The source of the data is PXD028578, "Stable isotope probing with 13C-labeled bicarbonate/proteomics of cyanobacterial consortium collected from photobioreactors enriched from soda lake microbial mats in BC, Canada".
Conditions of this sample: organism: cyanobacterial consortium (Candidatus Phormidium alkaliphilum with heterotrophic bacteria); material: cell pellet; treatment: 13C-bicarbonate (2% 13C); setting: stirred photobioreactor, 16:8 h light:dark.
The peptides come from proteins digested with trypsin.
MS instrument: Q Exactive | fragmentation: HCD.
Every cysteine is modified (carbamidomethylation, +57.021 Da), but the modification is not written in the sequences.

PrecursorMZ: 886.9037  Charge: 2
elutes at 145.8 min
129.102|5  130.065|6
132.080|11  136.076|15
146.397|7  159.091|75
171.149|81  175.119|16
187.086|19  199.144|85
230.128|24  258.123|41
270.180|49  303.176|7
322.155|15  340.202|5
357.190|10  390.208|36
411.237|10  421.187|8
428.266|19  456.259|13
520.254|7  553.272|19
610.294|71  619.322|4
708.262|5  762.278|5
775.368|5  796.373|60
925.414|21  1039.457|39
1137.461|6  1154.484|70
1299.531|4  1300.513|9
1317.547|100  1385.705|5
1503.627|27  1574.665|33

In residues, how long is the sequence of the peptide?
A total of 14 residues.

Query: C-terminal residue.
Arginine (R)

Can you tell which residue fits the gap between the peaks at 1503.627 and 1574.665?
It works out to 71.038, which fits alanine (A) (residue mass 71.037).

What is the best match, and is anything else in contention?
VVAWYDNEWGYSQR [0.99]

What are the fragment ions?
Y immonium: 136.076
W immonium: 159.091
a(2): 171.149
y(1): 175.119
b(2): 199.144
int(AW-CO): 230.128
int(AW): 258.123
b(3): 270.180
y(2): 303.176
int(VAW): 357.190
y(3): 390.208
int(AWY): 421.187
a(4): 428.266
b(4): 456.259
int(VAWY): 520.254
y(4): 553.272
y(5): 610.294
b(5): 619.322
y(6): 796.373
y(7): 925.414
y(8): 1039.457
y(9)-NH3: 1137.461
y(9): 1154.484
y(10)-H2O: 1299.531
y(10)-NH3: 1300.513
y(10): 1317.547
y(11): 1503.627
y(12): 1574.665

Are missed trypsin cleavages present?
None.

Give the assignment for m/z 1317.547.
The annotation at m/z 1317.547 is y(10), which stands for the last 10 residues (YDNEWGYSQR), charge 1+.